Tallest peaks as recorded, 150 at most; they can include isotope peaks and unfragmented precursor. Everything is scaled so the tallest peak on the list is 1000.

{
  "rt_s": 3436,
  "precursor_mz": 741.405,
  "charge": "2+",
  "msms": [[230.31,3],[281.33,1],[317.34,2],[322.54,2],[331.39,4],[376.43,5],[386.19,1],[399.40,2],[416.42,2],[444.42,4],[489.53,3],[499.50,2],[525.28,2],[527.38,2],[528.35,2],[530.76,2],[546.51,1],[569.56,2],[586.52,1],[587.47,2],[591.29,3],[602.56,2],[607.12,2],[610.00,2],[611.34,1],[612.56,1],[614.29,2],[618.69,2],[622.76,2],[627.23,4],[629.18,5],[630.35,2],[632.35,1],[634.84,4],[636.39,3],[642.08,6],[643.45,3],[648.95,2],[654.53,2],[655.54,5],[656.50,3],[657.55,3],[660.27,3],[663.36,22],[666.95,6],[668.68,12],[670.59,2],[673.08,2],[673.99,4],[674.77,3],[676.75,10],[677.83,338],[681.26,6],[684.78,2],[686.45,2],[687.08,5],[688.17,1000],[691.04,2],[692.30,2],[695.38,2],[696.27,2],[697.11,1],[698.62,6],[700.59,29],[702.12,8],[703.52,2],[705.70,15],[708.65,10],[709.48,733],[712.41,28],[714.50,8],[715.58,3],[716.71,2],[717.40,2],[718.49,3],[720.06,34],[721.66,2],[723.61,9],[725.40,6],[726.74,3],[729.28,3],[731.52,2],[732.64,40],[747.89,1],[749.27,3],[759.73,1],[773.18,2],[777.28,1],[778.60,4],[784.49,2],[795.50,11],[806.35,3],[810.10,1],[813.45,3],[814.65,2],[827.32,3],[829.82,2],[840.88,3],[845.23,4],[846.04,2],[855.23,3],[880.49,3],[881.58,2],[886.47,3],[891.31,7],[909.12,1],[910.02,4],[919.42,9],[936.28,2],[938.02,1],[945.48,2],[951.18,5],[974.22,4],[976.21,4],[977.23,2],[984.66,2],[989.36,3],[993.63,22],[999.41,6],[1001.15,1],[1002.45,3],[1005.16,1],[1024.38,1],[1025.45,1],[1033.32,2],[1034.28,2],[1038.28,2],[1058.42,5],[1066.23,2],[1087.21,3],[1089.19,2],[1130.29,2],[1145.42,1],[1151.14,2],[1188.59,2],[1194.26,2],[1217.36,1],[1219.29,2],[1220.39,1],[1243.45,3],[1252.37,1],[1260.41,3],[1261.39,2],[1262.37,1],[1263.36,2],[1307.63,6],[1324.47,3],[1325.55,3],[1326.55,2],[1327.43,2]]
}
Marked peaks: precursor-18^2 = 732.64
Top hit: [+229.1629]-TLM[+15.9949]NTIM[+15.9949]QLR
Confidence in the match: low, 60%
Not ruled out: something unlisted, low, 40%
Observed mass: 1480.795 Da

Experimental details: Sample from Homo sapiens. Experimental condition: run type: fraction series; material: hiPSC-derived pancreatic endocrine cells and adult pancreatic islets (mixed in TMT pool); extract: basic pH reversed-phase peptide fraction. The protease used was trypsin. Measured on Orbitrap Fusion (CID). Fragment masses are of low resolution, good to about 0.5 m/z.